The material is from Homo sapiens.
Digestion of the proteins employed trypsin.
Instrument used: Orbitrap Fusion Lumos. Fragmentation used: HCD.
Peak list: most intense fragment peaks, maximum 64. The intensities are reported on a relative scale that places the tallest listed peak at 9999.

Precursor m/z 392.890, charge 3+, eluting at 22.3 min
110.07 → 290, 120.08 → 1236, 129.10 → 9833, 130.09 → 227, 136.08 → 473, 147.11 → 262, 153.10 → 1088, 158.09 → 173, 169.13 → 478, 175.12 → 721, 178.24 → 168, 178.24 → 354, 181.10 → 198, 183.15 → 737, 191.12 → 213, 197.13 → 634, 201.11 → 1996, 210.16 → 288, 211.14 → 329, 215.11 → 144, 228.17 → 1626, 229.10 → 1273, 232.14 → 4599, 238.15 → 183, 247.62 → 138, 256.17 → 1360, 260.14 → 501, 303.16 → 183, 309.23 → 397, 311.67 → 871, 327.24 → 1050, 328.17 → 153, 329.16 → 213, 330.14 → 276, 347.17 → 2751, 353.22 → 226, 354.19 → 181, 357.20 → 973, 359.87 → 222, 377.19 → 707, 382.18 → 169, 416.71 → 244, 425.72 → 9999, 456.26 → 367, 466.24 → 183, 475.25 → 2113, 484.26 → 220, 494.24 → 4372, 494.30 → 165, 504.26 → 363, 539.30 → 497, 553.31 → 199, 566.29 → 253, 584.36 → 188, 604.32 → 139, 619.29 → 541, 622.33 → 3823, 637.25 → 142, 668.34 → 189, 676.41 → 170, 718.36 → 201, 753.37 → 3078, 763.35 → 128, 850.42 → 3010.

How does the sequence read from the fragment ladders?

Precursor: m/z 392.890; charge: 3+; neutral mass: 1175.648 Da.

Reading from the C-terminal end, the y series starts at water plus a proton (19.018):
y1 175.12: +156.10 = R
y2 232.14: +57.02 = G
y3 347.17: +115.03 = maybe D
y4 494.24: +147.07 = F
y5 622.33: +128.09 = K
y6 753.37: +131.04 = M
y7 850.42: +97.05 = P
Difference between MH+ and the last y ion: 326.24 = a stretch of undetermined residues

b ions in order from the N-terminus, measured from a proton (1.007):
b2 228.17: +227.16 = possibly K + V
b3 327.24: +99.07 = V

Reading, N- to C-terminus: [227.16]VPMKF[115.03]GR (unresolved stretches are given as masses).

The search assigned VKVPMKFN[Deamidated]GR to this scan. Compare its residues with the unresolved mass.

- VK: calculated 227.163, observed 227.16
- N[Deamidated]: calculated 115.027, observed 115.03
Its calculated mass is 1175.648 Da, and the precursor gives 1175.648.

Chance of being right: 99%
Matched peaks: 175.12 = y(1), 232.14 = y(2), 347.17 = y(3), 494.24 = y(4), 247.62 = y(4)++, 622.33 = y(5), 311.67 = y(5)++, 753.37 = y(6), 377.19 = y(6)++, 850.42 = y(7), 425.72 = y(7)++, 475.25 = y(8)++, 539.30 = y(9)++, 359.87 = y(9)+++, 228.17 = b(2), 327.24 = b(3), 158.09 = y(1)-NH3, 215.11 = y(2)-NH3, 329.16 = y(3)-H2O, 330.14 = y(3)-NH3, 303.16 = y(5)-NH3++, 210.16 = b(2)-H2O, 211.14 = b(2)-NH3, 309.23 = b(3)-H2O, 169.13 = int. VP-CO, 197.13 = int. VP, 201.11 = int. PM-CO, 229.10 = int. PM, 260.14 = int. MK, 328.17 = int. VPM, 357.20 = int. PMK, 456.26 = int. KVPM, 504.26 = int. PMKF, 619.29 = int. PMKFN[Deamidated], 120.08 = imm(F)